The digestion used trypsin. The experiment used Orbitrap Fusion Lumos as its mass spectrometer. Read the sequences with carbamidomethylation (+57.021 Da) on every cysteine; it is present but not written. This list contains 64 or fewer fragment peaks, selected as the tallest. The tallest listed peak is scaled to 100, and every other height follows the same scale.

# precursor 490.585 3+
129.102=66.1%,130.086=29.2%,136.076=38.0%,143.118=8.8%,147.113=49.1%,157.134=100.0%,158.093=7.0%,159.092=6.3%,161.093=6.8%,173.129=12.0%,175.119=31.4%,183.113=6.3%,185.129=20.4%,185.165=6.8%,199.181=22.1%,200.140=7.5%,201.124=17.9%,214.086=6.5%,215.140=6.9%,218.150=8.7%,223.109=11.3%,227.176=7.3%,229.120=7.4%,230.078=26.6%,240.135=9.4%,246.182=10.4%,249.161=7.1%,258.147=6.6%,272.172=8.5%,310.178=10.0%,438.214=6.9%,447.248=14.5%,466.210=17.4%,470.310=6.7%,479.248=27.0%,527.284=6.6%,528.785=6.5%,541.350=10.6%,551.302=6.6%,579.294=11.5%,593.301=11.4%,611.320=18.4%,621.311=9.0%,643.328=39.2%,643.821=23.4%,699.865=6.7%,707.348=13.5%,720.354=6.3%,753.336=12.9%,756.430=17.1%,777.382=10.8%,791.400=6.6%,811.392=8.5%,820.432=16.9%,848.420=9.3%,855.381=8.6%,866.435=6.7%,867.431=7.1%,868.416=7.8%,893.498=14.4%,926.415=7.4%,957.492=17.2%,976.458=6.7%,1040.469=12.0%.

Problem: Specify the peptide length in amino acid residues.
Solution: 13 residues.

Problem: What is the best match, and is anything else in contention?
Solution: ALDNVHLM(+15.99)EANVK, probability 99%

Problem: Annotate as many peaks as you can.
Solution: y_1 +K = 147.113 | y_2 +V = 246.182 | y_6 = 707.348 | y_7 +L = 820.432 | y_8 +H = 957.492 | y_8^2+ = 479.248 | y_9^2+ +V = 528.785 | y_11^2+ +DN = 643.328 | y_12^2+ +L = 699.865 | b_2 +AL = 185.129 | y_1-18 = 129.102 | y_1-17 = 130.086 | y_7-64 = 756.430 | y_8-64 = 893.498 | y_8-64^2+ = 447.248 | y_11-64^2+ = 611.320 | a_2 = 157.134 | int(DNVH) = 466.210